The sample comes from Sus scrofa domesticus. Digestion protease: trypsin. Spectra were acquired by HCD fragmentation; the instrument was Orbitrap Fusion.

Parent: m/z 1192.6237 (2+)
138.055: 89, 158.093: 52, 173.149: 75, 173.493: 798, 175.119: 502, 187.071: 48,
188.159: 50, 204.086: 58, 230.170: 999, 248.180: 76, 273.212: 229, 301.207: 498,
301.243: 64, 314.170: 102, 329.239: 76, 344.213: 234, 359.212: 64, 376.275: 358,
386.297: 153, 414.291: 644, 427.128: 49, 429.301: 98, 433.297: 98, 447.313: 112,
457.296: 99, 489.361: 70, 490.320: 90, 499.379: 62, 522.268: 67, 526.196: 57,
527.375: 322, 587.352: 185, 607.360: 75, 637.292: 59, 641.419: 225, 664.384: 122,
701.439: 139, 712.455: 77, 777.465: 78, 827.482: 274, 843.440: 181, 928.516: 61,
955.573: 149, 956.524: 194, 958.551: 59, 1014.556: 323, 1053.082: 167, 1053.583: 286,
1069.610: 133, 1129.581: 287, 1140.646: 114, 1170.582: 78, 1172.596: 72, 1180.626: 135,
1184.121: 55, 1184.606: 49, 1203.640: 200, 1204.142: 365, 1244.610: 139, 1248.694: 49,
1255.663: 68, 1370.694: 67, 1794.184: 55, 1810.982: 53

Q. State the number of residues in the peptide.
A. Peptide length = 21 residues.

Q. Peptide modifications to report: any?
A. Yes. Present: a TMT 6/10/11-plex tag on the N-terminus and deamidation on N10.

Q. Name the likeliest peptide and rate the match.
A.
- [TMT6plex]-ALINADELAN[Deamidated]DVAGAEALLDR	99%

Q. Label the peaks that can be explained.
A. y1 at 175.119; y5 at 587.352; y10 at 1014.556; y11 at 1129.581; y12 at 1244.610; b1 at 301.207; b2 at 414.291; b3 at 527.375; b4 at 641.419; b5 at 712.455; b6 at 827.482; b7 at 956.524; b8 at 1069.610; b9 at 1140.646; b10 at 1255.663; b11 at 1370.694; y1-NH3 at 158.093; a1 at 273.212; a2 at 386.297; a3 at 499.379; p-NH3++ at 1184.121; internal-AD at 187.071; internal-ELA at 314.170; cleaved tag at 230.170